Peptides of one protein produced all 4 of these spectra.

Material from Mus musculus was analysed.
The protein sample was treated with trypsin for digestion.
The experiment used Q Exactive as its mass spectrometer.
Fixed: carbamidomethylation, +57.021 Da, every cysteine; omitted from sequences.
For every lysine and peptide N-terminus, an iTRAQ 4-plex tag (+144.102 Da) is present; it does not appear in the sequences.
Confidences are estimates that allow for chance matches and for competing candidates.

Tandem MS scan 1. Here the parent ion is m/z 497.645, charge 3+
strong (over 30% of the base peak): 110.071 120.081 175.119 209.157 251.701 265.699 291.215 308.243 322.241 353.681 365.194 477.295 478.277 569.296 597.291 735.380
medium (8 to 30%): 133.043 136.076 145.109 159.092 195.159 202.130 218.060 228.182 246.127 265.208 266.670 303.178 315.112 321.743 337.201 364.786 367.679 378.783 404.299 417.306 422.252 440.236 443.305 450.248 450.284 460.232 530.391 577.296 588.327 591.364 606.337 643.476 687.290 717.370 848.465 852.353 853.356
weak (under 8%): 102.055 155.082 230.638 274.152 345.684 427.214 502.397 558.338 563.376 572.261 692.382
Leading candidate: KILIEEWK
Conf.: good, 90%
Close rivals: nothing close
Annotation: immonium E at 102.055, tag ion at 145.109, immonium W at 159.092, b1++ at 209.157, y2-NH3++ at 230.638, b2++ at 265.699, y1 at 291.215, b3++ at 322.241, b4++ at 378.783, b1 at 417.306, b5++ at 443.305, y2 at 477.295, a2 at 502.397, b2 at 530.391, y3-H2O at 588.327, y3 at 606.337, b3 at 643.476, y4-H2O at 717.370, y4 at 735.380, y5 at 848.465

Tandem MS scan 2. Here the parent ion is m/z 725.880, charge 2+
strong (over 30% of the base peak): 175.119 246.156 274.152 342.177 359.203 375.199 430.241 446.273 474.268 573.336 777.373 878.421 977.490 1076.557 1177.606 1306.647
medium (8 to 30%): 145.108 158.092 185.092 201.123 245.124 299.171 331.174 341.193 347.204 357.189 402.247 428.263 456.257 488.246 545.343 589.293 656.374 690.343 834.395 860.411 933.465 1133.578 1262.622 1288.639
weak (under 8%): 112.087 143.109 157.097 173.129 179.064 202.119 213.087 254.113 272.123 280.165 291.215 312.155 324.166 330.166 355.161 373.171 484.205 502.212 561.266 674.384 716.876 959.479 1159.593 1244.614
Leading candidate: ETVVTSTTEPSR
Conf.: firm, 99%
Close rivals: nothing close
Annotation: immonium R-NH3 at 112.087, tag ion at 145.108, int. PS-CO at 157.097, y1-NH3 at 158.092, int. TV-CO at 173.129, y1 at 175.119, int. PS at 185.092, int. TV at 201.123, y2-NH3 at 245.124, a1 at 246.156, b1 at 274.152, y3-H2O at 341.193, y3-NH3 at 342.177, a2 at 347.204, b2-H2O at 357.189, y3 at 359.203, b2 at 375.199, a3 at 446.273, b3-H2O at 456.257, b3 at 474.268, y4 at 488.246, a4 at 545.343, b4 at 573.336, y5 at 589.293, b5-H2O at 656.374, b5 at 674.384, y6 at 690.343, precursor-H2O++ at 716.876, y7 at 777.373, y8-H2O at 860.411, y8 at 878.421, y9-H2O at 959.479, y9 at 977.490, y10 at 1076.557, y11-H2O at 1159.593, y11 at 1177.606

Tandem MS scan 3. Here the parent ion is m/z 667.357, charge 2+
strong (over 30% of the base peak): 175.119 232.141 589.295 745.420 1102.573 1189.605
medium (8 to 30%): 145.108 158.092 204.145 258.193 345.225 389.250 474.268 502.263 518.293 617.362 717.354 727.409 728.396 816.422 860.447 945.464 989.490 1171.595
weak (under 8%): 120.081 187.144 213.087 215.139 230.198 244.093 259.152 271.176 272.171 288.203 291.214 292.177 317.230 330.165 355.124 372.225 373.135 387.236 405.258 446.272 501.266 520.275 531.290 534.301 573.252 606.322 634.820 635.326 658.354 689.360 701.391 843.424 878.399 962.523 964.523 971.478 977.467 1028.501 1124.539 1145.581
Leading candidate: SLEDQVETLR
Conf.: firm, 99%
Close rivals: nothing close
Annotation: tag ion at 145.108, y1-NH3 at 158.092, y1 at 175.119, int. TL-CO at 187.144, a1 at 204.145, int. TL at 215.139, b1 at 232.141, int. DQ at 244.093, y2-NH3 at 271.176, y2 at 288.203, a2 at 317.230, int. VET at 330.165, b2 at 345.225, int. EDQ-H2O at 355.124, y3-NH3 at 372.225, int. EDQ at 373.135, y3 at 389.250, a3 at 446.272, b3 at 474.268, y4-NH3 at 501.266, y4 at 518.293, b4 at 589.295, y5 at 617.362, precursor-H2O++ at 658.354, a5 at 689.360, b5 at 717.354, y6-H2O at 727.409, y6-NH3 at 728.396, y6 at 745.420, b6 at 816.422, y7-NH3 at 843.424, y7 at 860.447, b7 at 945.464, y8-H2O at 971.478, y8 at 989.490, b8-H2O at 1028.501, y9 at 1102.573

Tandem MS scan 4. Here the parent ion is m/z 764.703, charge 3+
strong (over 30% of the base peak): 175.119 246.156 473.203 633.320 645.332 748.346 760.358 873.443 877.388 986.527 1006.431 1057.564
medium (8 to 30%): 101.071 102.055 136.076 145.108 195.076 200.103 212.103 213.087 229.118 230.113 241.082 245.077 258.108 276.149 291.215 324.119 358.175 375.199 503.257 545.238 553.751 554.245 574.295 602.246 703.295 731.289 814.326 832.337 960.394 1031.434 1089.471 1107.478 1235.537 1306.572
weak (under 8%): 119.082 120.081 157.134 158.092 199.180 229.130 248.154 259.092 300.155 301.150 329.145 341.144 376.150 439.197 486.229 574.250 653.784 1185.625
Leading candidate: MPPYDEETQAIIDAAQEAR
Conf.: firm, 99%
Close rivals: nothing close
Annotation: immonium Q at 101.071, immonium E at 102.055, immonium Y at 136.076, tag ion at 145.108, y1-NH3 at 158.092, y1 at 175.119, int. QA at 200.103, int. TQ-H2O at 212.103, int. ID at 229.118, y2-NH3 at 229.130, int. TQ at 230.113, int. EE-H2O at 241.082, int. DE at 245.077, y2 at 246.156, a1 at 248.154, int. QE at 258.108, int. EE at 259.092, b1 at 276.149, int. IDA at 300.155, int. TQA at 301.150, int. AQE at 329.145, y3-NH3 at 358.175, y3 at 375.199, int. PYD at 376.150, int. PPYD at 473.203, y4-NH3 at 486.229, y4 at 503.257, y5 at 574.295, int. PPYDE at 602.246, b4 at 633.320, y6 at 645.332, int. PPYDEE at 731.289, b5 at 748.346, y7 at 760.358, y8 at 873.443, b6 at 877.388, y9 at 986.527, b7 at 1006.431, y10 at 1057.564, b8-H2O at 1089.471, b8 at 1107.478, y11 at 1185.625, b9 at 1235.537, b10 at 1306.572

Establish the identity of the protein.
Glucosidase 2 subunit beta (Prkcsh, O08795).

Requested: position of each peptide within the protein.
KILIEEWK (142-149), SLEDQVETLR (168-177), MPPYDEETQAIIDAAQEAR (349-367), ETVVTSTTEPSR (481-492).

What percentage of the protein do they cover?
They cover 49 of 521 residues (9%).